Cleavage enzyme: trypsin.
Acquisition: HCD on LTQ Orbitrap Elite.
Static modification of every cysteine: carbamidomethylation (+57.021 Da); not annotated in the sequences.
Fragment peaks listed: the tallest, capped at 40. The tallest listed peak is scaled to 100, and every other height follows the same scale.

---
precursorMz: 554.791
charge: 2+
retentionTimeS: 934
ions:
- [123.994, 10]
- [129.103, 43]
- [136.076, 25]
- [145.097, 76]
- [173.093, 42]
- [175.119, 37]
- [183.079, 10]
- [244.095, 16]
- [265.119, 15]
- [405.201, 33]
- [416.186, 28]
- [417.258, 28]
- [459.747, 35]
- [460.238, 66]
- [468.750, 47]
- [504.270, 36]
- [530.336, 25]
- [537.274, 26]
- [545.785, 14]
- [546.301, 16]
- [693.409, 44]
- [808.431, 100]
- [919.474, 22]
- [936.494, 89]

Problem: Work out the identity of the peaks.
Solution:
| m/z | ion |
|---|---|
| 175.12 | y1 |
| 417.26 | y3 |
| 530.34 | y4 |
| 693.41 | y5 |
| 808.43 | y6 |
| 936.49 | y7 |
| 468.75 | y7++ |
| 504.27 | y8++ |
| 173.09 | b2 |
| 919.47 | y7-NH3 |
| 459.75 | y7-H2O++ |
| 460.24 | y7-NH3++ |
| 145.10 | a2 |
| 545.79 | p-H2O++ |
| 244.10 | internal QD |
| 136.08 | imm Y |

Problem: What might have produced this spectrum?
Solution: TAQDYLNKR
Match confidence: 99%

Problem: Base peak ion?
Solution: m/z 808.431 is labelled y6, which refers to the last 6 residues (DYLNKR), charge 1+.